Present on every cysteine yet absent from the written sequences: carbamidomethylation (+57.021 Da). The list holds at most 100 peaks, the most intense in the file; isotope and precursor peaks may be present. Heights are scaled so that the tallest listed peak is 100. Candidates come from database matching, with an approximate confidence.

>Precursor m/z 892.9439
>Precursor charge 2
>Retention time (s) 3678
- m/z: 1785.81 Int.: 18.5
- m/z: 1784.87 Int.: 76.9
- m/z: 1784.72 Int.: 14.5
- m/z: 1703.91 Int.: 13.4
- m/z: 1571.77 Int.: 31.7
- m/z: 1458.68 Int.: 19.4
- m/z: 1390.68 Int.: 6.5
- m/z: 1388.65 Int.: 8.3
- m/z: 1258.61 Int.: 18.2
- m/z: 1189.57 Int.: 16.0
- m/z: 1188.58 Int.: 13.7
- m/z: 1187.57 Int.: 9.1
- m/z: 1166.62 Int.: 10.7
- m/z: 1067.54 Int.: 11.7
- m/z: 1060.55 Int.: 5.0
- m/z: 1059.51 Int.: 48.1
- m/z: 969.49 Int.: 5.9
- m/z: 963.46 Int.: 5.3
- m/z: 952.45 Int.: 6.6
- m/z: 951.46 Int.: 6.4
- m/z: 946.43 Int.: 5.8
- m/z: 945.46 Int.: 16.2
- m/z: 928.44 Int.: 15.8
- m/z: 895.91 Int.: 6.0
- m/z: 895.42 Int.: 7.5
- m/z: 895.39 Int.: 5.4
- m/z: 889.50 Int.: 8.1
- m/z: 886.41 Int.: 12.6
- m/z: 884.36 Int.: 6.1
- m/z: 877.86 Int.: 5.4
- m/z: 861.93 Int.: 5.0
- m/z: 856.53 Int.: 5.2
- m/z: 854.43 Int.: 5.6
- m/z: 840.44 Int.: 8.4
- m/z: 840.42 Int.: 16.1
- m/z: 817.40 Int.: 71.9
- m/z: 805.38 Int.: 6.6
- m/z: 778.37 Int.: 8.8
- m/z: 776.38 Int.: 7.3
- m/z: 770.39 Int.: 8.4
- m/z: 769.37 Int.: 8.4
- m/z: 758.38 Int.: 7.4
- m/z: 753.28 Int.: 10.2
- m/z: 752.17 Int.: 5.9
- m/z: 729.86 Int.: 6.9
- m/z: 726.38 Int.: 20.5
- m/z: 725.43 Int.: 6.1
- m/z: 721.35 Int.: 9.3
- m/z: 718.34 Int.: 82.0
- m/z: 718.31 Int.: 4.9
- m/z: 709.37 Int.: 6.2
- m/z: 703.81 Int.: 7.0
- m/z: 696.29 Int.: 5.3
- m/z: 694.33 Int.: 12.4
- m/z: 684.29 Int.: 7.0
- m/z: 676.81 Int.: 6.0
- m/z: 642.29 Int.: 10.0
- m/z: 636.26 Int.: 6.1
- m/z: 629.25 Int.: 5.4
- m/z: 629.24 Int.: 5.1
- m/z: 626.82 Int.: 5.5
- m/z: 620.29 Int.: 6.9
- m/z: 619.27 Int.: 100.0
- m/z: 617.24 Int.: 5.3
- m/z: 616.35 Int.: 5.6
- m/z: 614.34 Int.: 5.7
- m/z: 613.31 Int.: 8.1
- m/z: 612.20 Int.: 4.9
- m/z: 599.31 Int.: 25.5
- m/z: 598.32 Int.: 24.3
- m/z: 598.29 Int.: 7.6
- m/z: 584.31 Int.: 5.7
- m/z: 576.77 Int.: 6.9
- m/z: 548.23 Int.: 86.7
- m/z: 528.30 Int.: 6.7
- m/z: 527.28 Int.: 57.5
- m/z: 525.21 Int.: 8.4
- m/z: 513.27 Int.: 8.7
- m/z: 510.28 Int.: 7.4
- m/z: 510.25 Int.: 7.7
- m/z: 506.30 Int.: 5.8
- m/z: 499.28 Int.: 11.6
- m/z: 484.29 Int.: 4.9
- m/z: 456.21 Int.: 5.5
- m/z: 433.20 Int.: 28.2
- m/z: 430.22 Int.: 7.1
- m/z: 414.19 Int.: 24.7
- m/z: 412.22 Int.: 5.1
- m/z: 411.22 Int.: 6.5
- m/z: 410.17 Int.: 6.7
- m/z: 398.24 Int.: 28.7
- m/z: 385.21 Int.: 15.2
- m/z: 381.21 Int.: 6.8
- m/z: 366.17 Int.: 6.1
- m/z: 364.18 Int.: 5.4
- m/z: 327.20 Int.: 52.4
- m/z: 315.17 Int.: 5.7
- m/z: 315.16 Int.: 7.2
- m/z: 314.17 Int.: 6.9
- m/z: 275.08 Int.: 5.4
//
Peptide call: NVIAEAQNQVVADEER
Confidence: very strong
Modifications: none | Error: +1.8 ppm | Cleavages seen: 12 of 15 | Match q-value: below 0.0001 | Organism: Schizosaccharomyces pombe | Observed mass: 1783.873 Da | Residues whose order the peaks leave open: N1-V2, E14-R16
Assignments: 433.20 [y_3], 548.23 [y_4], 619.27 [y_5], 718.34 [y_6], 817.40 [y_7], 945.46 [y_8], 1059.51 [y_9], 1187.57 [y_10], 1258.61 [y_11], 694.33 [y_12^2+], 1458.68 [y_13], 729.86 [y_13^2+], 1571.77 [y_14], 327.20 [b_3], 398.24 [b_4], 527.28 [b_5], 598.32 [b_6], 726.38 [b_7], 840.42 [b_8], 1067.54 [b_10], 1166.62 [b_11], 928.44 [y_8-NH3], 381.21 [b_4-NH3], 510.25 [b_5-NH3], 951.46 [b_9-NH3], 499.28 [a_5], 1784.87 [parent], 314.17 [internal-IAE], 385.21 [internal-IAEA]

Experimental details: Organism: Schizosaccharomyces pombe 927. Protein cleavage by trypsin. Data were collected on timsTOF Pro.